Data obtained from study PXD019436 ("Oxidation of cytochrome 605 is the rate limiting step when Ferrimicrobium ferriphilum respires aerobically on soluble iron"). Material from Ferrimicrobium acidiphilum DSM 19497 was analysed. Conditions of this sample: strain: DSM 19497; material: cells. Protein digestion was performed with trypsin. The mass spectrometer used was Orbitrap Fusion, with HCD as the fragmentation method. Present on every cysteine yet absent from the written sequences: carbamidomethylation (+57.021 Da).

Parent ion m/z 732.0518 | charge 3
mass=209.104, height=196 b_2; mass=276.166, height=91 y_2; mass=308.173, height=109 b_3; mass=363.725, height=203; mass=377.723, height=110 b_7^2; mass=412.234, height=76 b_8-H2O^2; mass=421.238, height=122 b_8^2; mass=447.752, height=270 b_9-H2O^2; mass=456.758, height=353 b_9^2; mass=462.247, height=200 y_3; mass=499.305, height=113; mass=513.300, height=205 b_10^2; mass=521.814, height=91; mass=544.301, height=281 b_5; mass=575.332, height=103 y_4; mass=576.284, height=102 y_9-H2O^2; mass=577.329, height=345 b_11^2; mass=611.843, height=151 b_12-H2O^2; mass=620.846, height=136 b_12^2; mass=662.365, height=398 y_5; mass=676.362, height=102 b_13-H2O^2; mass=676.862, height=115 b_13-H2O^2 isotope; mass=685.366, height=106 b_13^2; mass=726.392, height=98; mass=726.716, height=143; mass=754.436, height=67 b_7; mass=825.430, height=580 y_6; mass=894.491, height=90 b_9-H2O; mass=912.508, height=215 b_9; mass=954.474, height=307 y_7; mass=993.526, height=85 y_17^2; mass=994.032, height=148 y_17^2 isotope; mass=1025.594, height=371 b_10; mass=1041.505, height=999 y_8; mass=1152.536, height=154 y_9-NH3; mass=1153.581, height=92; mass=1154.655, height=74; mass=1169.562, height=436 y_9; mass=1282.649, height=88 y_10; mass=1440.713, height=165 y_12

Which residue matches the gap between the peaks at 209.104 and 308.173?
The interval measures 99.069 and matches valine (V), residue mass 99.068.

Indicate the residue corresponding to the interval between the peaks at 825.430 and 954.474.
The interval measures 129.044 and matches glutamate (E), residue mass 129.043.

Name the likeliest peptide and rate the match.
AHVVHPISALQSEYSLWTR
Certainty: almost certain, 99%

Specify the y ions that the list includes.
y2, y3, y4, y5, y6, y7, y8, y9, y10, y12 and y17.

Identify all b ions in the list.
b2, b3, b5, b7, b8, b9, b10, b11, b12 and b13.

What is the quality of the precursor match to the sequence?
The mass error is +0.2 ppm, as the calculated m/z is 732.0516.